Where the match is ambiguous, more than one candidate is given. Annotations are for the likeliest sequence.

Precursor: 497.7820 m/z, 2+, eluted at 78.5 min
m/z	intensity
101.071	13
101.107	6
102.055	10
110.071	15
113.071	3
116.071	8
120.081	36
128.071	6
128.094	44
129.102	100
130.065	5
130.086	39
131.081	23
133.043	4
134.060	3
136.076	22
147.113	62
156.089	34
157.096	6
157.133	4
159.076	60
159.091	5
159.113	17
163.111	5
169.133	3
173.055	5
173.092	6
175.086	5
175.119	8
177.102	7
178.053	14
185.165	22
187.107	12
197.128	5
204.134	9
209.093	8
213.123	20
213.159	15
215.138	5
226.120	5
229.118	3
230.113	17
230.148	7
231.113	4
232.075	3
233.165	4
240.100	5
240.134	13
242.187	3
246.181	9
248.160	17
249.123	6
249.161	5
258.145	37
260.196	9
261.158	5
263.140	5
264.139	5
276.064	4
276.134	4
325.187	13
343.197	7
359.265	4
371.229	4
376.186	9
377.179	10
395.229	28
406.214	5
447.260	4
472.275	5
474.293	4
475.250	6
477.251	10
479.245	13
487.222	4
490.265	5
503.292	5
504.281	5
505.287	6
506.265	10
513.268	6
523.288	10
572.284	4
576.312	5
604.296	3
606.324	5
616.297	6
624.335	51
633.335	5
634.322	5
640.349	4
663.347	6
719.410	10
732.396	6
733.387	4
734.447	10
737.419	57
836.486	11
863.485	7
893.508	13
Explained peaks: 101.071 is immonium Q; 101.107 is immonium K; 120.081 is immonium F; 129.102 is y(1)-H2O; 130.086 is y(1)-NH3; 131.081 is a(2); 147.113 is y(1); 157.096 is GV internal; 159.076 is b(2); 185.165 is VL-CO internal; 197.128 is LT-H2O internal; 213.159 is VL internal; 215.138 is LT internal; 230.113 is TQ internal; 230.148 is a(3); 231.113 is FT-H2O internal; 240.134 is b(3)-H2O; 248.160 is y(2); 249.123 is FT internal; 258.145 is b(3); 276.134 is QF internal; 325.187 is LTQ-H2O internal; 343.197 is LTQ internal; 371.229 is b(4); 377.179 is TQF internal; 395.229 is y(3); 447.260 is y(8)^2; 472.275 is b(5); 490.265 is LTQF internal; 506.265 is y(4)-NH3; 523.288 is y(4); 606.324 is y(5)-H2O; 624.335 is y(5); 719.410 is y(6)-H2O; 737.419 is y(6); 836.486 is y(7); 893.508 is y(8)
Ranked matches:
  TGVLTQFTK (confidence 99%)
Modifications: none
Formula: C45H75N11O14
Calculated monoisotopic mass: 993.5495 Da
Matched intensity: 60%
Species: Homo sapiens
Residues the ladder does not order: none

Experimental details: In terms of species, the sample is from Homo sapiens. Digested with trypsin. Precursor fragmentation: HCD.